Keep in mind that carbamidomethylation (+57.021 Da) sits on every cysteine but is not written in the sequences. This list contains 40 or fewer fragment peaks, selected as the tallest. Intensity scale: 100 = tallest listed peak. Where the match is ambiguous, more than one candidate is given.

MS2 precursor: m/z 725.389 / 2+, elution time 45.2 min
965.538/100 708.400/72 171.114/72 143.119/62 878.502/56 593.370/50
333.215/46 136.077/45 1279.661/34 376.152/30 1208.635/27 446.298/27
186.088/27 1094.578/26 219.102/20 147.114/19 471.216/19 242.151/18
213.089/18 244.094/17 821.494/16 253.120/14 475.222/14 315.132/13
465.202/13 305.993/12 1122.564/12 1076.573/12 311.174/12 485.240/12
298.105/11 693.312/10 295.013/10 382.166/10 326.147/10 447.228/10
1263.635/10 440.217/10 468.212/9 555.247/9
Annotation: 965.54 y_9, 708.40 y_6, 171.11 b_2, 143.12 a_2, 878.50 y_8, 593.37 y_5, 333.22 y_3, 1279.66 y_12, 1208.64 y_11, 446.30 y_4, 186.09 AN internal, 1094.58 y_10, 147.11 y_1, 242.15 b_3, 244.09 NE internal, 315.13 ANE internal, 1076.57 y_10-H2O, 485.24 b_5, 468.21 b_5-NH3, 555.25 b_6-NH3
Likeliest peptide: AVANESGLN(+0.98)FISVK - secure
Modifications: deamidation on N9; Elemental formula: C64H104N16O22; Calculated mass: 1448.7511 Da; Intensity explained: 70%; Backbone bonds with an ion: 10 of 13; Species: Homo sapiens; Measured neutral mass: 1448.763 Da

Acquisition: The sample originates from Homo sapiens. Protein cleavage by trypsin. Ion dissociation was performed by HCD.